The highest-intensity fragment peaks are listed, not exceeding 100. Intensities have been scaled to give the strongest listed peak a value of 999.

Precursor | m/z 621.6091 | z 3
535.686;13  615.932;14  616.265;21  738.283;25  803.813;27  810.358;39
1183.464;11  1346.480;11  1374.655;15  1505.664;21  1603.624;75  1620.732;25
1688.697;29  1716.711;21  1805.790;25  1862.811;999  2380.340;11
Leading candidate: GWNMGGTAQELYEAGIK + a potassium ion in place of a proton (+37.956 Da) (site open) [40%]
Fragment matches: 1505.664 y14, 810.358 y15²⁺, 1805.790 y16, 1183.464 b11, 1603.624 b15, 1716.711 b16, 615.932 precursor-NH3³⁺, 1862.811 precursor, 616.265 precursor-NH3³⁺ iso1

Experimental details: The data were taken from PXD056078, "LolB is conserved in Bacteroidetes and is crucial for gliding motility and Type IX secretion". Sample origin: Flavobacterium johnsoniae. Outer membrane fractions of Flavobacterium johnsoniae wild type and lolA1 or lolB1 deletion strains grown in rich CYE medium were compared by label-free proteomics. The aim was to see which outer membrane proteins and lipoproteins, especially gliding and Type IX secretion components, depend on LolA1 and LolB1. Peptides were produced with trypsin as the protease. Instrument of acquisition: timsTOF Pro.